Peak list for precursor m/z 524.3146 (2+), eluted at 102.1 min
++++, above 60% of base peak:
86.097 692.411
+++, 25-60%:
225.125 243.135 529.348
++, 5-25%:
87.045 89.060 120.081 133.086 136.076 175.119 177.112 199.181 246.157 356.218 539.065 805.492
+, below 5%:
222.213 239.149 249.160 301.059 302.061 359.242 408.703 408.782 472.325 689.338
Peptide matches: {"[+42.0106]-SIIYGLIAR": 0.99}
Modifications: acetylation on the N-terminus
Formula: C49H82N12O13
Calculated monoisotopic mass: 1046.6124 Da
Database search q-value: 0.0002
Peak assignments: imm. L/I 86.097; imm. Y 136.076; y1 175.119; b2-H2O 225.125; b2 243.135; y2 246.157; b3 356.218; y3 359.242; y4 472.325; y5 529.348; y6 692.411; y7 805.492

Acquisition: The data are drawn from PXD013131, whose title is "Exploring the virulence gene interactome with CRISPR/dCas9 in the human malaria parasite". Species: Plasmodium falciparum 3D7. Experimental condition: strain: 3D7. Enzyme: trypsin. Peptides were fragmented with HCD and the spectra were recorded on Q Exactive HF-X.